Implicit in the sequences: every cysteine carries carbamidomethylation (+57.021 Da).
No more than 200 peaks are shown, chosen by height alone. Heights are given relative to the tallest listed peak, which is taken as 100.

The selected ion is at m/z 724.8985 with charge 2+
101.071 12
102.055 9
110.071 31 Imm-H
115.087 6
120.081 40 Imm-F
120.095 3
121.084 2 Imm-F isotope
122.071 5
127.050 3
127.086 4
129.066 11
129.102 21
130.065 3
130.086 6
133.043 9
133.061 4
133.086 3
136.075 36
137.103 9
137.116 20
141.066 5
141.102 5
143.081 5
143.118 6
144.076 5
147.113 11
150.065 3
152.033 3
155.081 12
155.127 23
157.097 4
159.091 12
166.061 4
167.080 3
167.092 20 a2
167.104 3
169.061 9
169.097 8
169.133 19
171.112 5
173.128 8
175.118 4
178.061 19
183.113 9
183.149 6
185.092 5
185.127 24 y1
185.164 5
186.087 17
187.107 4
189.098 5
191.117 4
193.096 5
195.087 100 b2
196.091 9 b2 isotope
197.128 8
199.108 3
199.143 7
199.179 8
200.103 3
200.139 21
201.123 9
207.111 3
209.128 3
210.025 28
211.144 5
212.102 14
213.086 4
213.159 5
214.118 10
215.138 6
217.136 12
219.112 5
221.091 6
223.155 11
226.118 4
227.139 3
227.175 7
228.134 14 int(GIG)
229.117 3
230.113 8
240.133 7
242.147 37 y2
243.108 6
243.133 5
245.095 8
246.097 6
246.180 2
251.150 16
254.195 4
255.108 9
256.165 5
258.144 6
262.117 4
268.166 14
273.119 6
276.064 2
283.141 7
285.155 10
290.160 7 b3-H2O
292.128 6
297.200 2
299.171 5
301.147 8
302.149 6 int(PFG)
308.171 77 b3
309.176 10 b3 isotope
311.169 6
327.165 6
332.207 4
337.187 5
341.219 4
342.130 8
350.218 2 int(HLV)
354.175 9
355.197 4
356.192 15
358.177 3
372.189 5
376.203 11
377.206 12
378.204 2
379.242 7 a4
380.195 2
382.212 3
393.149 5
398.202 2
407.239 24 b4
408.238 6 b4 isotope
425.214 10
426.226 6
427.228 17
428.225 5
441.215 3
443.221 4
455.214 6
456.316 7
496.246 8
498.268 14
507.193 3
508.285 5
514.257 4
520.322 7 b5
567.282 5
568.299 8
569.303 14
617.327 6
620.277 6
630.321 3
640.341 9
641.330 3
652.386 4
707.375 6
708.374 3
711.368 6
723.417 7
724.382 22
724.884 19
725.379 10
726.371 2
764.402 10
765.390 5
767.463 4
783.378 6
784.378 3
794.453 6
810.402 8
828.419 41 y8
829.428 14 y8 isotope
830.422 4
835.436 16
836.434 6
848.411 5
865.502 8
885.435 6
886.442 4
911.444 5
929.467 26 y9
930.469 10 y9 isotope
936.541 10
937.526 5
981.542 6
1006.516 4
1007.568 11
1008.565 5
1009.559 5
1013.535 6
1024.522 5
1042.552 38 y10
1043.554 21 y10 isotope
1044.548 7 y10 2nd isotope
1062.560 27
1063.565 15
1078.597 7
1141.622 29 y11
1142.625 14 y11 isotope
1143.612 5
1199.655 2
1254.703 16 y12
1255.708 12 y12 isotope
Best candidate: GHLVLTPFGIGDGR(+10) [0.99]
Modifications: a heavy SILAC label on R14 | Formula: C59[13C]6H103N15[15N]4O18 | Monoisotopic mass: 1447.7811 Da | Intensity explained: 34% | Bonds covered: 7 of 13 | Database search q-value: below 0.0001 | Protein match: Zinc finger protein 48 (ZNF48, Q96MX3) | Observed mass: 1447.782 Da

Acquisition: The sample was taken from Homo sapiens. The sample: strain: HEK293T; material: nuclear extract pull-down; extract: mononucleosome pull-down, in-gel digest; bait: H2AK119ub1 mononucleosome and unmodified H2A mononucleosome mixed. The proteins had been digested by trypsin. The instrument was Q Exactive, and the fragmentation method was HCD.